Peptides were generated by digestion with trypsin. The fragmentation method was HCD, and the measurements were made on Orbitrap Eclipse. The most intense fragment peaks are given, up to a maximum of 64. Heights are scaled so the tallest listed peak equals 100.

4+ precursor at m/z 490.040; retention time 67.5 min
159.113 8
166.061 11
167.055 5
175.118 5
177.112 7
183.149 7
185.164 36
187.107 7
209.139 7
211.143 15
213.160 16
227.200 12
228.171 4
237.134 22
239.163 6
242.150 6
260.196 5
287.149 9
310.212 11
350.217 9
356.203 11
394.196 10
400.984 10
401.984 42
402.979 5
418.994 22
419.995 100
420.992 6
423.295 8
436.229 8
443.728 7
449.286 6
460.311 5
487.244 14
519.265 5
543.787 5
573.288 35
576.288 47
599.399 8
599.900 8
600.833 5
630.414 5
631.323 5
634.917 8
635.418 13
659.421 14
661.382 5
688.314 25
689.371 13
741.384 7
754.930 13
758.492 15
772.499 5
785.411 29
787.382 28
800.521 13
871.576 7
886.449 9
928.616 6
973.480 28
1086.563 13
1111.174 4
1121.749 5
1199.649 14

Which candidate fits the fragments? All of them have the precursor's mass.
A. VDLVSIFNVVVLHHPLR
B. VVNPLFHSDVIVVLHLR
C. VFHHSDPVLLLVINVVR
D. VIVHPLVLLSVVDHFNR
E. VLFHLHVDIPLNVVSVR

D = VIVHPLVLLSVVDHFNR.

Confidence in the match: firm, 99%
Ion assignments: 175.118 = y1; 436.229 = y3; 573.288 = y4; 287.149 = y4^2; 688.314 = y5; 787.382 = y6; 394.196 = y6^2; 886.449 = y7; 443.728 = y7^2; 973.480 = y8; 487.244 = y8^2; 1086.563 = y9; 543.787 = y9^2; 1199.649 = y10; 754.930 = y13^2; 213.160 = b2; 449.286 = b4; 659.421 = b6; 758.492 = b7; 871.576 = b8; 635.418 = b12^2; 185.164 = a2; 310.212 = int PLV; 350.217 = int IVH; 423.295 = int PLVL